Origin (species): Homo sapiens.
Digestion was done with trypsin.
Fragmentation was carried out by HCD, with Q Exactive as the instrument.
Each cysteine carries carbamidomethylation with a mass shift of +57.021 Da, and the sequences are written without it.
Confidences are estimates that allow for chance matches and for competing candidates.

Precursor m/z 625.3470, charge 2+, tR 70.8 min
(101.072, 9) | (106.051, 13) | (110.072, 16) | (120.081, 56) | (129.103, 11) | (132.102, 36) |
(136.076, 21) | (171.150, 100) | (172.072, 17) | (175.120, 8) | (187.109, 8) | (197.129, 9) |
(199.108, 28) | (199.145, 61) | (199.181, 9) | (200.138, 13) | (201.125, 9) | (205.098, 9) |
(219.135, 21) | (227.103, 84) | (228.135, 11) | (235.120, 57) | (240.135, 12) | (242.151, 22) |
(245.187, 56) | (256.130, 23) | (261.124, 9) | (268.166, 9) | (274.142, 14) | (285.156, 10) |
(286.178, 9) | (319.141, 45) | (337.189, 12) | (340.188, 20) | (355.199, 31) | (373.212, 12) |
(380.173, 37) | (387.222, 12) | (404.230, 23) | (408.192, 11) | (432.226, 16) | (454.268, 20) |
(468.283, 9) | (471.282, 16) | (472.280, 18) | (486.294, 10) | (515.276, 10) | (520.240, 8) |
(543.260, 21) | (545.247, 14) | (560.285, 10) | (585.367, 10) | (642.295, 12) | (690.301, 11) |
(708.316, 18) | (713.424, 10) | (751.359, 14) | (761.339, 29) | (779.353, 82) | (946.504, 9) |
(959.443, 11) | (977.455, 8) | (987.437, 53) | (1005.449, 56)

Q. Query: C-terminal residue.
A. Serine, i.e. S.

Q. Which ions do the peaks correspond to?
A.
| m/z | ion |
|---|---|
| 106.051 | y1+ +S |
| 219.135 | y2+ +I |
| 199.145 | b2+ +VV |
| 286.178 | b3+ +S |
| 373.212 | b4+ +S |
| 472.280 | b5+ +V |
| 585.367 | b6+ +L |
| 713.424 | b7+ +Q |
| 201.125 | y2-H2O+ |
| 520.240 | y5-NH3+ |
| 946.504 | y9-H2O+ |
| 268.166 | b3-H2O+ |
| 355.199 | b4-H2O+ |
| 454.268 | b5-H2O+ |
| 171.150 | a2+ |
| 256.130 | int. VSS-H2O |
| 274.142 | int. VSS |
| 285.156 | int. GNI |
| 319.141 | int. FGN |
| 432.226 | int. FGNI |
| 101.072 | Q immonium |
| 120.081 | F immonium |

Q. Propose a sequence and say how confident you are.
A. VVSSVLQFGNIS
Match confidence: 0.99
Also possible: none close